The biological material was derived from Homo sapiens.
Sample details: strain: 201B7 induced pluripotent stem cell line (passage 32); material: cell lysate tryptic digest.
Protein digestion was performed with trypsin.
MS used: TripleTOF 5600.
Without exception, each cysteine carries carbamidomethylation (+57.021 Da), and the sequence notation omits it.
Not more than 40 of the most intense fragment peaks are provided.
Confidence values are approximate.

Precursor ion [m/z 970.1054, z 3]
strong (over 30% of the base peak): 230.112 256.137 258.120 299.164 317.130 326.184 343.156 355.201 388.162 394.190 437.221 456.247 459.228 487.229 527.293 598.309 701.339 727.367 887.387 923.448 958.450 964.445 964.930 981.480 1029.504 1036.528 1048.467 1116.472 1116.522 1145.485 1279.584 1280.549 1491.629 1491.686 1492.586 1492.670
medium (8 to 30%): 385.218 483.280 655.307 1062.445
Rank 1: MGQAVPAPTGAPPGGQPDYSAAWAEYYR, 90%
Chemical formula: C131H186N34O40S; Calculated monoisotopic mass: 2907.3286 Da; Error: -11.8 ppm; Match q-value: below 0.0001; Source protein: Far upstream element-binding protein 1 (FUBP1, Q96AE4); Taxon: Homo sapiens; Neutral mass: 2907.294 Da; Residues the ladder does not order: M1-Q3, P6-A11, P12-Q16, P17-D18, S20-A21, W23-R28
Annotation: 230.112 [internal-TGA] | 317.130 [b3] | 388.162 [b4] | 487.229 [b5] | 887.387 [y6] | 958.450 [y7] | 964.445 [y17++] | 981.480 [b11] | 1116.522 [y9] | 1279.584 [y10] | 1491.629 [y12]